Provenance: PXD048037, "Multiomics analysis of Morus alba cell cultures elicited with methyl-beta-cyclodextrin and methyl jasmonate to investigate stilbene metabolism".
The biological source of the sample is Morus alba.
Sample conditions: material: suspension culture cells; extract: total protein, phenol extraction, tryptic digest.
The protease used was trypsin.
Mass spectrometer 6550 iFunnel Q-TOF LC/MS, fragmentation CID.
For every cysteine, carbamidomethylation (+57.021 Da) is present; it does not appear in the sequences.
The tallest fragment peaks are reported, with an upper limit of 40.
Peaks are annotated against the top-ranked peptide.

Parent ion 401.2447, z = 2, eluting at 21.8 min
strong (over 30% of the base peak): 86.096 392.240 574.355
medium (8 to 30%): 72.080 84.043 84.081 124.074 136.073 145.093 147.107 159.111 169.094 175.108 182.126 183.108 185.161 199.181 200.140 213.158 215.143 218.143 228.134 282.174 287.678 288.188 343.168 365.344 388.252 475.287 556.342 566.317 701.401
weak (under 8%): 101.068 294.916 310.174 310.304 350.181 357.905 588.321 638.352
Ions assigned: 72.080 (V immonium) | 84.043 (Q-NH3 immonium) | 84.081 (K-NH3 immonium) | 86.096 (L/I immonium) | 200.140 (a2) | 228.134 (b2) | 287.678 (y6 2+) | 310.174 (b3-NH3) | 388.252 (y4) | 392.240 (parent-H2O 2+) | 475.287 (y5) | 556.342 (y6-H2O) | 574.355 (y6) | 638.352 (b7-NH3)
Suggested sequence: QVVSGLAK
Confidence in the match: probable, 90%
Formula: C35H64N10O11
Mass error: -0.9 ppm
Matched intensity: 53%
Bonds covered: 3 of 7
From protein: Putative methionine--tRNA ligase (L484_011249, W9RLU8)
Protein positions: 256-263
Measured neutral mass: 800.475 Da